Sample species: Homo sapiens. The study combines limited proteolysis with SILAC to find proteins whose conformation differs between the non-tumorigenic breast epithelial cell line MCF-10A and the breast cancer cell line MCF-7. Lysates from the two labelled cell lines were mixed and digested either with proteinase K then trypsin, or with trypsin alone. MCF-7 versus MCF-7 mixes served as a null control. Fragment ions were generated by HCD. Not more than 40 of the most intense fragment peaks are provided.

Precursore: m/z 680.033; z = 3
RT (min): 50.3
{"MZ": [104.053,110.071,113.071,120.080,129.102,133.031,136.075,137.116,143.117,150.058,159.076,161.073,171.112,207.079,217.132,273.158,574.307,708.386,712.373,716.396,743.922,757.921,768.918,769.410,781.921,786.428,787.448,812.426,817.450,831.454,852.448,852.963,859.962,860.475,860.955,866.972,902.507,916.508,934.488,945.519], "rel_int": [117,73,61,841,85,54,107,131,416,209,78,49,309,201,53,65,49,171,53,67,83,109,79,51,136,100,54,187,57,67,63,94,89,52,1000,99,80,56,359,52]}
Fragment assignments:
mz,ion
150.058,y1 +M
207.079,y2 +G
712.373,y13++
768.918,y14++ +I
812.426,y15++ +S
860.955,y16++ +P
574.307,y16+++
934.488,y17++ +F
171.112,b2 +AV
866.972,b16++
916.508,b17++ +V
852.448,y16-NH3++
143.117,a2
104.053,M immonium
110.071,H immonium
120.080,F immonium
Ranked matches:
1. AVFPSIVGRPRHQGVMVGM, high
Modified residues: none
Calculated mass: 2037.0764 Da
Bond coverage: 8 of 18
Precursor neutral mass: 2037.077 Da
Residues the ladder does not order: A1-V2, V7-M16